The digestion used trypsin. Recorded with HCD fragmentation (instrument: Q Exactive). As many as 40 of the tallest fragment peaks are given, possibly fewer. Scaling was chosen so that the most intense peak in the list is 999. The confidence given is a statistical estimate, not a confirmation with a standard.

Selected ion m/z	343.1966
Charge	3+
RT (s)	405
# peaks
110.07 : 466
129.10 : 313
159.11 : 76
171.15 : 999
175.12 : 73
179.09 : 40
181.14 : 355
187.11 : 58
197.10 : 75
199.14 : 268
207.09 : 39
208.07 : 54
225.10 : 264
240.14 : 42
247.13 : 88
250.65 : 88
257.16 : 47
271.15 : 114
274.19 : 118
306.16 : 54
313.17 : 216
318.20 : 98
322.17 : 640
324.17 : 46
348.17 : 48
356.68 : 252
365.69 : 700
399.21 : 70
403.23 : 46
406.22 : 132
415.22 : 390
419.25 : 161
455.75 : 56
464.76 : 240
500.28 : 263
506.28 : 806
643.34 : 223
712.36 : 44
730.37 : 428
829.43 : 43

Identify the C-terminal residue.
Arginine (R)

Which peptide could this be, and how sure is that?
VVVSHSTHR(+6)
Confidence: 0.99

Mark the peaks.
y1 181.14
y2 318.20
y3 419.25
y4 506.28
y5 643.34
y5^2+ 322.17
y6 730.37
y6^2+ 365.69
y7 829.43
y7^2+ 415.22
y8^2+ 464.76
b2 199.14
y5-H2O^2+ 313.17
y6-H2O 712.36
y6-H2O^2+ 356.68
y7-H2O^2+ 406.22
y8-H2O^2+ 455.75
a2 171.15
VS-CO internal 159.11
VS internal 187.11
SH-CO internal 197.10
SH-H2O internal 207.09
SH internal 225.10
VSH-H2O internal 306.16
VSH internal 324.17
immonium H 110.07

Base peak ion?
It is a2 at m/z 171.15: the first 2 residues (VV), charge 1+, minus CO.